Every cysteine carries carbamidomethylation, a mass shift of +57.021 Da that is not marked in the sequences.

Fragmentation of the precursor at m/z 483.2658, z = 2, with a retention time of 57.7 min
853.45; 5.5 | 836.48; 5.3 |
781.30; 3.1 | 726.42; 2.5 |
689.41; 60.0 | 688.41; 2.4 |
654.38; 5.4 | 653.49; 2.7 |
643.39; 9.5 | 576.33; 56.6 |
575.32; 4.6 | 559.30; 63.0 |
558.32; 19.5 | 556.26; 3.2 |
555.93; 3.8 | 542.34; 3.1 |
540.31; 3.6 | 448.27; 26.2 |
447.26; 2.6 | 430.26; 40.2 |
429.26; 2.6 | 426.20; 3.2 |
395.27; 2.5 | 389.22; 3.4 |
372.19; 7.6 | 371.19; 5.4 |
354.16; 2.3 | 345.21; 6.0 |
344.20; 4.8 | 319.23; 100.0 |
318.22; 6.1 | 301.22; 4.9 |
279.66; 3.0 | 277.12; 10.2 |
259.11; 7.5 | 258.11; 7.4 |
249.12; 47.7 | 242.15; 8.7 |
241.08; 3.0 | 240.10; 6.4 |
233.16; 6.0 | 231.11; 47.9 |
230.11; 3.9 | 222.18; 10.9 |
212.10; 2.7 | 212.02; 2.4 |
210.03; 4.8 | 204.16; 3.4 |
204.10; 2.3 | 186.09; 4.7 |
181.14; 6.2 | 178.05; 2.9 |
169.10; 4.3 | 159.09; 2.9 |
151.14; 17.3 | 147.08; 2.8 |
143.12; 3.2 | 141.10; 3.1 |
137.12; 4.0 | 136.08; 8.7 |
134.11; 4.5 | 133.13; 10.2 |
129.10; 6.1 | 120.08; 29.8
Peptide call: EFIQEPAK(+4.03), 99%
Calculated monoisotopic mass: 964.5168 Da
Intensity explained: 76%
Protein match: Protein arginine N-methyltransferase 5 (PRMT5, O14744)
Taxon: Homo sapiens
Measured neutral mass: 964.517 Da
Annotated peaks: y1 (151.14), y2 (222.18), y3 (319.23), y4 (448.27), y5 (576.33), y6 (689.41), y6²⁺ (345.21), y7 (836.48), b2 (277.12), y1-H2O (133.13), y1-NH3 (134.11), y2-H2O (204.16), y3-H2O (301.22), y4-H2O (430.26), y5-H2O (558.32), y5-NH3 (559.30), y5-H2O²⁺ (279.66), b2-H2O (259.11), b3-H2O (372.19), a2 (249.12), int PA-CO (141.10), int PA (169.10), int QE-CO (230.11), int QE-H2O (240.10), int IQ (242.15), int QE (258.11), int IQE (371.19), int FIQ (389.22), int QEPA (426.20), Imm-F (120.08)

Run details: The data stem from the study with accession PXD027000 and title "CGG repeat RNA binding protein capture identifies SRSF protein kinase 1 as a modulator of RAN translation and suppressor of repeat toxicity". The sample was obtained from Homo sapiens. Sample details: strain: HEK293T; material: cells; extract: FLAG pull-down of PP7-tagged RNA. Digestion enzyme: trypsin. Spectra were recorded on Orbitrap Fusion using HCD fragmentation.